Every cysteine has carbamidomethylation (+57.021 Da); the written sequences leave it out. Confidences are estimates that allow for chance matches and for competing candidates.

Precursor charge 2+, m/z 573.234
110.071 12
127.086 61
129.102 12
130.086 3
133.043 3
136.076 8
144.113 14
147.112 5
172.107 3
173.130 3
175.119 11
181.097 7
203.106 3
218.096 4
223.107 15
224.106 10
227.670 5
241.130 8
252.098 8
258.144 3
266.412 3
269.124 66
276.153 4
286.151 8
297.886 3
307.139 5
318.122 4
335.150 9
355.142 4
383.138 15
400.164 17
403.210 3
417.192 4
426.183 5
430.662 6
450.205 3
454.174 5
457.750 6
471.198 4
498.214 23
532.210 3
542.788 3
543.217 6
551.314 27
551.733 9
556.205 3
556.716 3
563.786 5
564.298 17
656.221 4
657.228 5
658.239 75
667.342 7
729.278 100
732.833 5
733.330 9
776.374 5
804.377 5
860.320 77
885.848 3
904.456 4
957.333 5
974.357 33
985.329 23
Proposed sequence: K[+43.0058]NMACYCR
Estimated probability: 0.85
Other contenders: [+43.0058]-KNMACYCR, probability 0.05
Positional isomers that this scan does not fully resolve.
Share of listed intensity explained: 56%; Bonds covered: 7 of 7; Species: Homo sapiens; Order not fixed by the main ion series: none
Marked peaks (first sequence): 175.119 (y1), 335.150 (y2), 498.214 (y3), 658.239 (y4), 729.278 (y5), 860.320 (y6), 430.662 (y6++), 974.357 (y7), 286.151 (b2), 417.192 (b3), 318.122 (y2-NH3), 957.333 (y7-NH3), 269.124 (b2-NH3), 400.164 (b3-NH3), 471.198 (b4-NH3), 144.113 (a1), 133.043 (imm(C(cam))), 136.076 (imm(Y))

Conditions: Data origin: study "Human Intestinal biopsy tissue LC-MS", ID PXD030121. Material from Homo sapiens was analysed. The sample: material: colon biopsy tissue; clinical group: severe ulcerative colitis; treatment: none (no infliximab history). enzyme=trypsin. Spectra were acquired by HCD fragmentation; the instrument was Orbitrap Exploris 480.